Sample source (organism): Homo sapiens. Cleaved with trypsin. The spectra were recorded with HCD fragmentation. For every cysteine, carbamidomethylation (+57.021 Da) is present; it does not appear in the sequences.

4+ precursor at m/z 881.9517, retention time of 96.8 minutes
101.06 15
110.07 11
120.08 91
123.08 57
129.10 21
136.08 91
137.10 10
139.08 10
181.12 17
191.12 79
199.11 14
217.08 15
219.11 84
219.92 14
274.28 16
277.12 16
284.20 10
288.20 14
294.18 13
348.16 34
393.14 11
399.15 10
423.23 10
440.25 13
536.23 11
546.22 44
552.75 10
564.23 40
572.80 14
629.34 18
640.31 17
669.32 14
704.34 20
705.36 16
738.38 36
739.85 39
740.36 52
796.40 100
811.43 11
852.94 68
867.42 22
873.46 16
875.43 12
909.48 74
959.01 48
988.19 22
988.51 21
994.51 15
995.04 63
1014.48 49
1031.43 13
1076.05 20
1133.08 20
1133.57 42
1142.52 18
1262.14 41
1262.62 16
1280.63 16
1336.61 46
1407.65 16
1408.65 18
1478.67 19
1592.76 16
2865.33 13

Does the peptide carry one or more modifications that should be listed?
None to report.

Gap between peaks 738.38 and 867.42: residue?
The step is 129.04; glutamate (E) has residue mass 129.04 and matches it.

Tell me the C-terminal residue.
Arginine (R).

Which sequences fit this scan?
AFESEPTLQSGINYAVLLLAAGHQFESSFELR
Est. probability: 99%

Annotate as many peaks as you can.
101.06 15 none
110.07 11 immonium H
120.08 91 immonium F
123.08 57 none
129.10 21 none
136.08 91 immonium Y
137.10 10 none
139.08 10 none
181.12 17 none
191.12 79 a2
199.11 14 internal PT
217.08 15 internal ES
219.11 84 b2
219.92 14 none
274.28 16 none
277.12 16 internal FE
284.20 10 internal AVL
288.20 14 y2
294.18 13 none
348.16 34 b3
393.14 11 none
399.15 10 none
423.23 10 none
440.25 13 internal PTLQ
536.23 11 a5
546.22 44 b5-H2O
552.75 10 none
564.23 40 b5
572.80 14 none
629.34 18 none
640.31 17 y10(2+)
669.32 14 none
704.34 20 y12(2+)
705.36 16 none
738.38 36 y6
739.85 39 y13(2+)
740.36 52 y13(2+) 13C
796.40 100 y14(2+)
811.43 11 none
852.94 68 y15(2+)
867.42 22 y7
873.46 16 none
875.43 12 b8
909.48 74 y16(2+)
959.01 48 y17(2+)
988.19 22 none
988.51 21 none
994.51 15 none
995.04 63 none
1014.48 49 y8
1031.43 13 none
1076.05 20 y19(2+)
1133.08 20 y20(2+)
1133.57 42 none
1142.52 18 none
1262.14 41 none
1262.62 16 none
1280.63 16 none
1336.61 46 y11
1407.65 16 y12
1408.65 18 y12 13C
1478.67 19 none
1592.76 16 none
2865.33 13 none